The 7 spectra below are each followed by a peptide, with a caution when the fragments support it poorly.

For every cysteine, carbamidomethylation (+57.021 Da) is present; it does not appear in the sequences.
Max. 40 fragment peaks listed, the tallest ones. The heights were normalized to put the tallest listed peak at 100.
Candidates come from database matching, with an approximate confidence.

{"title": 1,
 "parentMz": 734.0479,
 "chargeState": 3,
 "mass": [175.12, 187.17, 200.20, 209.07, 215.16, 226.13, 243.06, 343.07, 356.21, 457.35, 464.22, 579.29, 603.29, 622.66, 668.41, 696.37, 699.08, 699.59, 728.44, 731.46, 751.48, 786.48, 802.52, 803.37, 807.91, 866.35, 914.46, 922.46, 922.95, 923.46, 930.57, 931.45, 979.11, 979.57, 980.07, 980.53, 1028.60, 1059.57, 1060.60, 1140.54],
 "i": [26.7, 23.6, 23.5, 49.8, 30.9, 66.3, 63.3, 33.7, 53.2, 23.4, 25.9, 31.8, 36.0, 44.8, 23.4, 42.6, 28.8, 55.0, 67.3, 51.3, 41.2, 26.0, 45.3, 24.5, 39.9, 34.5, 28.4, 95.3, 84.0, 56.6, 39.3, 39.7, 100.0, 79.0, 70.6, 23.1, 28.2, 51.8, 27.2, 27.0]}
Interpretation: unknown

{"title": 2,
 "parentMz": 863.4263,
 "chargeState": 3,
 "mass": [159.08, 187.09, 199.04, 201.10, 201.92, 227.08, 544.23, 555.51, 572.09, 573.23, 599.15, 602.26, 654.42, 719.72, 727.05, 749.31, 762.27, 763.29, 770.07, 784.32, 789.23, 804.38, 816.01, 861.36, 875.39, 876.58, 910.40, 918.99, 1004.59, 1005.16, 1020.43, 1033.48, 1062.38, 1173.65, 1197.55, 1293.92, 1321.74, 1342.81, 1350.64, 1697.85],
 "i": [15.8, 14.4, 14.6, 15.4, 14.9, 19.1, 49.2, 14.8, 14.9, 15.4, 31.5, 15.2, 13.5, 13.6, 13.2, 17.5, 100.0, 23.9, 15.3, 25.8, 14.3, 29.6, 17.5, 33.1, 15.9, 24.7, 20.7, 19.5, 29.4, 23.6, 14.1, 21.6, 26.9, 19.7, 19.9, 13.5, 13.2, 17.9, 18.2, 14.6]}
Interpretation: unassigned

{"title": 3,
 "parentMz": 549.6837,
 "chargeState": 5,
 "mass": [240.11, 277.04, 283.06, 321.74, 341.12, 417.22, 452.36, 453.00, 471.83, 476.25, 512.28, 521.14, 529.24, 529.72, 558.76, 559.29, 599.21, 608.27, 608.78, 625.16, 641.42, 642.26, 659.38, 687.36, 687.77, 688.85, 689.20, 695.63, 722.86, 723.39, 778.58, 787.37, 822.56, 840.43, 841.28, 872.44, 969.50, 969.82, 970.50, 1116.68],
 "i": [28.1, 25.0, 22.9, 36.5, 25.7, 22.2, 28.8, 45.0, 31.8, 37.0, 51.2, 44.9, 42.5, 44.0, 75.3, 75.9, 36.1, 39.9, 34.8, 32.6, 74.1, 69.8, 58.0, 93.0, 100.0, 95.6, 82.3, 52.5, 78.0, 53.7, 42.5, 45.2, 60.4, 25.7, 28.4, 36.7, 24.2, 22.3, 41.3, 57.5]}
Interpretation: TNKQTSPPFGLEAGTVFELKEEGHK
Probability: 99%
Mods: none | Precursor mass error: +0.1 ppm | Order taken from the database: T1-F9, G14-V16, L19-K20, G23-K25
Ions assigned: 341.12 = y3 | 599.21 = y5 | 840.43 = y7 | 969.50 = y8 | 1116.68 = y9 | 687.77 = y12^2 | 722.86 = y13^2 | 787.37 = y14^2 | 872.44 = y16^2 | 529.72 = b10^2 | 452.36 = y4-18

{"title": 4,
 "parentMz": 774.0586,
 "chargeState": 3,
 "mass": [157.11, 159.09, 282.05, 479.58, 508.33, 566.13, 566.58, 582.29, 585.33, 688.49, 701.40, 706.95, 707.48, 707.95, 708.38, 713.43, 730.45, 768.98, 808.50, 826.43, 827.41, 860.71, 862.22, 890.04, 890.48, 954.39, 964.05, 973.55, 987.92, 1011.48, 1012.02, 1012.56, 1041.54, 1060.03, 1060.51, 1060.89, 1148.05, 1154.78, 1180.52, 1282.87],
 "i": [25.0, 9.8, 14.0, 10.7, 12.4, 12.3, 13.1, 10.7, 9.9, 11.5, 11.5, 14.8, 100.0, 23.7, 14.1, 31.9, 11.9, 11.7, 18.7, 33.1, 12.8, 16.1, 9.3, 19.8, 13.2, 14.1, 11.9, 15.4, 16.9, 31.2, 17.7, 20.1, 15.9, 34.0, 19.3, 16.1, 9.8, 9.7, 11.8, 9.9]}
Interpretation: NSPPFGLESAFSFILEKDGHK
Probability: 90%
Mods: none | Precursor mass error: +0.2 ppm | Protein match: Jacalin-related lectin 11 (JAL11, Q5XF82) | Order taken from the database: N1-S2, P4-I14, L15-K21
Ions assigned: 826.43 = y7 | 1011.48 = y18^2 | 1060.03 = y19^2 | 707.48 = y19^3 | 808.50 = y7-18 | 582.29 = b6-18 | 713.43 = y6 or b7 | 827.41 = y7 isotope

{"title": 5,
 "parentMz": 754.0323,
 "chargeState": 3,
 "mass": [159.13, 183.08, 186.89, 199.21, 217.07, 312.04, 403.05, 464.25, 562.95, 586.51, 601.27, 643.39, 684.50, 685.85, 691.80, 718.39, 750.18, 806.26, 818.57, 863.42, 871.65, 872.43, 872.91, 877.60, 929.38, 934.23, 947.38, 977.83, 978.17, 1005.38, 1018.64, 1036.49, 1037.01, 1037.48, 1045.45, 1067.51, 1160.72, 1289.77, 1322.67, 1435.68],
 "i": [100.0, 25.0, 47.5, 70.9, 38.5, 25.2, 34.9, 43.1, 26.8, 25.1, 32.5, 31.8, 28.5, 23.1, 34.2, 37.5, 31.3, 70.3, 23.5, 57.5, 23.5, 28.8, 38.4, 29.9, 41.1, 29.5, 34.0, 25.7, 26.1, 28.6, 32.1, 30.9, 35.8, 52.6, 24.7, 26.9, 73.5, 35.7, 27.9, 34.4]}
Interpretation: unidentified

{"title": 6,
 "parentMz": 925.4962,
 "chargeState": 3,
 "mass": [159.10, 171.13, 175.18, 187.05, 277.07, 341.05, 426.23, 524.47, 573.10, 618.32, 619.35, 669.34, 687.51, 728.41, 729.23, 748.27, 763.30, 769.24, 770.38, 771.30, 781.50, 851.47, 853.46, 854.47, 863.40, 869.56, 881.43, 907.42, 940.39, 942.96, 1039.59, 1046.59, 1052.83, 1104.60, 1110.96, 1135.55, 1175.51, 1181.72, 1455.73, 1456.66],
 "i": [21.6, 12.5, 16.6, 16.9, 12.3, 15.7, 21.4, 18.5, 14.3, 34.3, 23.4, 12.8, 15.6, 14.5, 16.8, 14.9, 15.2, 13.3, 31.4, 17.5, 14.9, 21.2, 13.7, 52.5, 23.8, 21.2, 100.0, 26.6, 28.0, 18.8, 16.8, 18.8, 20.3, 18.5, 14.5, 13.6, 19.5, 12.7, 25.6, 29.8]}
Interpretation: no confident match

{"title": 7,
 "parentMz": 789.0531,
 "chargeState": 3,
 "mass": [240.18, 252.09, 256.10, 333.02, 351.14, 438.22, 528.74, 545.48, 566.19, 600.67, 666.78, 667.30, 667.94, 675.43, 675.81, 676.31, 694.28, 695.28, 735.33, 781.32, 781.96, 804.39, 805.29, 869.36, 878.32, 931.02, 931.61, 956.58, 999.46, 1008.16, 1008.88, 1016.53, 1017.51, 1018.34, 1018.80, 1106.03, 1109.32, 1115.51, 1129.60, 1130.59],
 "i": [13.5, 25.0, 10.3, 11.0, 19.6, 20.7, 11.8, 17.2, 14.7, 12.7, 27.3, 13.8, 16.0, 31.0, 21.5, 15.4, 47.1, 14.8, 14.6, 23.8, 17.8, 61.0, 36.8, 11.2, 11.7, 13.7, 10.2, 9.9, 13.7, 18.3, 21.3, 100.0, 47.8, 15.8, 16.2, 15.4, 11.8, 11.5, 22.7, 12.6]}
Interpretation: HNVSQQPSTEKLPDPEAMASAK
Probability: 90%
Mods: none | Precursor mass error: -0.2 ppm | Order taken from the database: H1-N2, P7-S8, T9-K11, P13-D14, P15-K22
Ions assigned: 804.39 = y8 | 1016.53 = y10 | 1129.60 = y11 | 600.67 = y17^3 | 1008.16 = y19^2 | 252.09 = b2 | 351.14 = b3 | 438.22 = b4 | 566.19 = b5 | 694.28 = b6 | 878.32 = b8 | 675.43 = b12^2 | 781.32 = b14^2 | 695.28 = b6 isotope | 805.29 = y8 isotope | 1017.51 = y10 isotope | 1130.59 = y11 isotope

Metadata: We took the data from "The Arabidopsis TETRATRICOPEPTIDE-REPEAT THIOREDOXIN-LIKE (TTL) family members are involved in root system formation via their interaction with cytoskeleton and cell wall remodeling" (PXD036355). Sample species: Arabidopsis thaliana. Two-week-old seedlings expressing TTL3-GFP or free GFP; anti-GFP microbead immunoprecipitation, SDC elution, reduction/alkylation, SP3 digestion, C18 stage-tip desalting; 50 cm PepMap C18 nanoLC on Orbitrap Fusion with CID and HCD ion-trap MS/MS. Protease for the digest: trypsin. MS instrument: Orbitrap Fusion. Fragment masses are of low resolution, good to about 0.5 m/z.